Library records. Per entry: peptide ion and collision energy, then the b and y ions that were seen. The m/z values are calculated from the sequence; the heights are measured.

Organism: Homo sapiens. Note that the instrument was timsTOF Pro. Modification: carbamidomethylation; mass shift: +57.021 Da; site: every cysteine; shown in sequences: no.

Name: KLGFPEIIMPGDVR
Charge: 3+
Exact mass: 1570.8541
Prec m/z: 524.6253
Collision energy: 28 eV
- 272.148 (57%) (y5++)
- 272.168 (44%) (b5++)
- 274.187 (61%) (y2+)
- 299.208 (59%) (b3+)
- 446.236 (33%) (y4+)
- 446.276 (25%) (b4+)
- 543.289 (100%) (y5+)
- 543.329 (41%) (b5+)
- 672.372 (41%) (b6+)
- 674.329 (51%) (y6+)
- 785.456 (29%) (b7+)
- 787.413 (33%) (y7+)
- 898.540 (31%) (b8+)
- 900.497 (34%) (y8+)

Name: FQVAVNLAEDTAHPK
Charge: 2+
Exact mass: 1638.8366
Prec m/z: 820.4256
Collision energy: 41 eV
- 244.166 (57%) (y2+)
- 276.134 (69%) (b2+)
- 375.203 (78%) (b3+)
- 446.240 (65%) (b4+)
- 452.262 (71%) (y4+)
- 545.308 (81%) (b5+)
- 553.309 (53%) (y5+)
- 668.336 (38%) (y6+)
- 772.435 (55%) (b7+)
- 797.379 (77%) (y7+)
- 868.416 (76%) (y8+)
- 981.500 (100%) (y9+)
- 1095.543 (44%) (y10+)
- 1194.611 (35%) (y11+)
- 1265.648 (15%) (y12+)
- 1364.717 (7%) (y13+)

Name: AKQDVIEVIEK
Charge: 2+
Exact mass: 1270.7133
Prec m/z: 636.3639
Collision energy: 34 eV
- 276.155 (100%) (y2+)
- 829.503 (63%) (y7+)
- 883.488 (50%) (b8+)
- 944.530 (69%) (y8+)
- 1072.589 (75%) (y9+)

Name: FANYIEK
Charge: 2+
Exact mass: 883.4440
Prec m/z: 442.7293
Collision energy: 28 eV
- 276.155 (19%) (y2+)
- 333.156 (22%) (b3+)
- 389.239 (18%) (y3+)
- 496.219 (24%) (b4+)
- 552.303 (42%) (y4+)
- 666.346 (57%) (y5+)
- 737.383 (100%) (y6+)

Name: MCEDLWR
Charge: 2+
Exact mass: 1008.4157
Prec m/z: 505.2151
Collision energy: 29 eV
- 292.078 (30%) (b2+)
- 361.198 (19%) (y2+)
- 474.282 (54%) (y3+)
- 589.309 (36%) (y4+)
- 718.352 (100%) (y5+)
- 878.383 (68%) (y6+)

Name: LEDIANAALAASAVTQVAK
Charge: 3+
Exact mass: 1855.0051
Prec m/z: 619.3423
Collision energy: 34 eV
- 445.277 (56%) (y4+)
- 546.325 (74%) (y5+)
- 645.393 (42%) (y6+)
- 716.430 (100%) (y7+)
- 874.499 (51%) (y9+)
- 911.483 (17%) (b9+)
- 945.536 (34%) (y10+)

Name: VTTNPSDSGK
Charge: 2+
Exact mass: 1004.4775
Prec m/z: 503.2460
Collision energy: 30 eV
- 204.134 (32%) (y2+)
- 291.166 (18%) (y3+)
- 406.193 (30%) (y4+)
- 493.225 (21%) (y5+)
- 590.278 (100%) (y6+)
- 704.321 (20%) (y7+)
- 715.326 (64%) (b7+)
- 805.369 (19%) (y8+)
- 906.416 (22%) (y9+)

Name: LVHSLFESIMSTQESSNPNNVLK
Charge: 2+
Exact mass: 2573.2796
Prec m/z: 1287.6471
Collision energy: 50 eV
- 437.251 (74%) (b4+)
- 684.404 (75%) (y6+)
- 826.446 (73%) (b7+)
- 885.479 (59%) (y8+)
- 972.511 (59%) (y9+)
- 1026.562 (86%) (b9+)
- 1157.602 (48%) (b10+)
- 1244.634 (100%) (b11+)

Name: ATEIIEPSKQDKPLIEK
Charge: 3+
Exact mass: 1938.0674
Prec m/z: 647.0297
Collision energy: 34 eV
- 389.239 (28%) (y3+)
- 528.303 (52%) (b5+)
- 549.830 (48%) (y9++)
- 593.346 (60%) (y10++)
- 599.376 (43%) (y5+)
- 641.872 (39%) (y11++)
- 670.856 (5%) (b12++)
- 719.383 (100%) (b13++)
- 727.471 (45%) (y6+)
- 762.935 (85%) (y13++)
- 819.477 (61%) (y14++)
- 842.498 (47%) (y7+)
- 883.999 (62%) (y15++)
- 970.557 (36%) (y8+)
- 1097.584 (28%) (b10+)
- 1282.737 (25%) (y11+)

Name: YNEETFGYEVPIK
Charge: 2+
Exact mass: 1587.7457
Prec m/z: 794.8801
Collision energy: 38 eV
- 278.114 (100%) (b2+)
- 357.250 (40%) (y3+)
- 407.156 (48%) (b3+)
- 456.318 (48%) (y4+)
- 536.199 (37%) (b4+)
- 585.361 (31%) (y5+)
- 637.246 (34%) (b5+)
- 784.315 (48%) (b6+)
- 805.445 (39%) (y7+)
- 952.514 (45%) (y8+)
- 1004.400 (40%) (b8+)
- 1053.562 (48%) (y9+)
- 1182.604 (19%) (y10+)
- 1311.647 (27%) (y11+)
- 1425.690 (29%) (y12+)

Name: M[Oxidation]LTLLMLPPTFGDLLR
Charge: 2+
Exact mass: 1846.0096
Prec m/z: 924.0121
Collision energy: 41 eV
- 261.127 (100%) (b2+)
- 362.174 (72%) (b3+)
- 475.258 (66%) (b4+)
- 588.343 (37%) (b5+)
- 719.383 (54%) (b6+)
- 720.404 (38%) (y6+)
- 832.467 (51%) (b7+)
- 1015.557 (77%) (y9+)
- 1128.641 (39%) (y10+)
- 1372.766 (6%) (y12+)
- 1586.897 (26%) (y14+)

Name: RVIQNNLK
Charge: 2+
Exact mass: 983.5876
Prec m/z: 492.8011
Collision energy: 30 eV
- 260.197 (43%) (y2+)
- 369.261 (58%) (b3+)
- 374.240 (41%) (y3+)
- 497.319 (71%) (b4+)
- 611.362 (100%) (b5+)
- 725.405 (23%) (b6+)
- 838.489 (52%) (b7+)